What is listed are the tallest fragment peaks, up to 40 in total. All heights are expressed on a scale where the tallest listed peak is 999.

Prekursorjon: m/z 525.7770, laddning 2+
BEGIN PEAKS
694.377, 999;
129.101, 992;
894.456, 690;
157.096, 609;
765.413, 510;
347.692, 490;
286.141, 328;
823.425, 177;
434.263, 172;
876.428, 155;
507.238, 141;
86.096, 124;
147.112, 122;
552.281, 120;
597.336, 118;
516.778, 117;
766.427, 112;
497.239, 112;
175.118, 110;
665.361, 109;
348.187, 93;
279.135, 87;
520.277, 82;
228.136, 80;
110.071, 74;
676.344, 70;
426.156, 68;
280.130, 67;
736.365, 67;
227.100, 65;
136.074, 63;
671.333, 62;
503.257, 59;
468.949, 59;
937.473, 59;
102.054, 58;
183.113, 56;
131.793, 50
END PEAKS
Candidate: GVEAPYSSLK [high]
PTMs: none | Elemental formula: C47H75N11O16 | Theoretical neutral mass: 1049.5393 Da | Mass error: +0.1 ppm | Intensity explained: 70%
Matched peaks: 147.11 is y_1; 434.26 is y_4; 694.38 is y_6; 347.69 is y_6++; 765.41 is y_7; 894.46 is y_8; 157.10 is b_2; 286.14 is b_3; 129.10 is a_2; 516.78 is p-H2O++; 86.10 is L/I immonium; 102.05 is E immonium; 136.07 is Y immonium

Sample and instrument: Conditions of this sample: organism: Saccharomyces cerevisiae. The protease used was trypsin. The data were collected using HCD fragmentation.